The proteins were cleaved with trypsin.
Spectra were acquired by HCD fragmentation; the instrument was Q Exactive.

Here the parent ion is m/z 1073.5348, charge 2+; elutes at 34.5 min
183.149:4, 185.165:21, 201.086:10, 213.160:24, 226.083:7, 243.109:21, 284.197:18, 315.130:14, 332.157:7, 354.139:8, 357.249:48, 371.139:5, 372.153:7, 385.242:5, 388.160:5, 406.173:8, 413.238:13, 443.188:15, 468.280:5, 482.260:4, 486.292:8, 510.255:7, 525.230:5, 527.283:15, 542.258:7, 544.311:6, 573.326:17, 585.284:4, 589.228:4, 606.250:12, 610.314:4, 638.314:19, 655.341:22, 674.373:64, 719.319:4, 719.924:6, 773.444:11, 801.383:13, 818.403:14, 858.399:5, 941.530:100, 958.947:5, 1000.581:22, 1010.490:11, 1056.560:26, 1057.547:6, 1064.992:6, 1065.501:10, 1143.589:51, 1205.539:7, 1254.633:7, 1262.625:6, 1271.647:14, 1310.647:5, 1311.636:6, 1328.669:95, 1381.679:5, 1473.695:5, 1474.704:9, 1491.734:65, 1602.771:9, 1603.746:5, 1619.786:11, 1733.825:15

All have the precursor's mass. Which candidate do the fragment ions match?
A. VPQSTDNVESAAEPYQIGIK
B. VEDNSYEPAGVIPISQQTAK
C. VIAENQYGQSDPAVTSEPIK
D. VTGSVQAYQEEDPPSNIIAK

(C)

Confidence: 0.99
Fragment matches: y9 941.530 | y13 1328.669 | y14 1491.734 | y6 674.373 | y11 1143.589 | y3 357.249 | y10 1056.560 | b2 213.160 | b6 655.341 | int NQ 243.109 | a2 185.165 | b6-NH3 638.314 | b3 284.197 | y5 573.326 | y16 1733.825 | int AENQ 443.188 | b5 527.283 | b7 818.403 | int AEN 315.130 | y12 1271.647 | b7-NH3 801.383 | b4 413.238 | y15 1619.786 | y7 773.444 | int AE 201.086 | y14-NH3 1474.704 | y15-NH3 1602.771 | int ENQ-H2O 354.139 | y4 486.292 | int NQY 406.173 | int ENQ 372.153 | b11 1205.539 | b5-NH3 510.255 | y13-NH3 1311.636 | b8-NH3 858.399 | y18-NH3 2+ 958.947 | a4 385.242 | y4-H2O 468.280 | y13-H2O 1310.647 | int PAVTSE 585.284